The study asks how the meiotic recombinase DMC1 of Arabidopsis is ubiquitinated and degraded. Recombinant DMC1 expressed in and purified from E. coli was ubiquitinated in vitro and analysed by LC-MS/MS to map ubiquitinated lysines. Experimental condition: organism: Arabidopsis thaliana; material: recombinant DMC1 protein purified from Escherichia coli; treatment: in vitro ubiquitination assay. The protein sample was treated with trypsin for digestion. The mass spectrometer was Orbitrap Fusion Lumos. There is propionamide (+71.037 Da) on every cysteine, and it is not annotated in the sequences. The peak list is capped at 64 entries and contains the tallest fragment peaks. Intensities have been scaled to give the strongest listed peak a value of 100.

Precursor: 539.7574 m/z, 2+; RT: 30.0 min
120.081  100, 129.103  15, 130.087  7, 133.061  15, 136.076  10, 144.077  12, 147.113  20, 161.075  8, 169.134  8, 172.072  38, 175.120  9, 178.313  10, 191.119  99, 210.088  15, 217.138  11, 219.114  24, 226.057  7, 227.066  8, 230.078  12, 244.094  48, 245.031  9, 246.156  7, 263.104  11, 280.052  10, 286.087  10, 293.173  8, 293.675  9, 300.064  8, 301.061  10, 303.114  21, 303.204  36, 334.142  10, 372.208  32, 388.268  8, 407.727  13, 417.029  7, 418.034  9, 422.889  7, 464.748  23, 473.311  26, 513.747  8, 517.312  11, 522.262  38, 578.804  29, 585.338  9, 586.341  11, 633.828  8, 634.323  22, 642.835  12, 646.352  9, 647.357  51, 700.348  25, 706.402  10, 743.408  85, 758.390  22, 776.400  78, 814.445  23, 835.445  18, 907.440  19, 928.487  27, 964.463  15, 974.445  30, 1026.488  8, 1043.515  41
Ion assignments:
ion	m/z
y1	147.113
y3	303.204
y5	473.311
y6	647.357
y7	776.400
y8	907.440
y9	964.463
b2	172.072
b3	303.114
y1-H2O	129.103
y1-NH3	130.087
y7-H2O	758.390
b3-NH3	286.087
a2	144.077
Best match: NGMECGIGVK (confidence 99%)
Modifications: only the fixed ones
Elemental formula: C43H75N13O15S2
Calculated mass: 1077.4947 Da
Precursor error: +5.1 ppm
Backbone bonds with an ion: 7 of 9
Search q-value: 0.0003
Order not fixed by the main ion series: G6-I7, G8-V9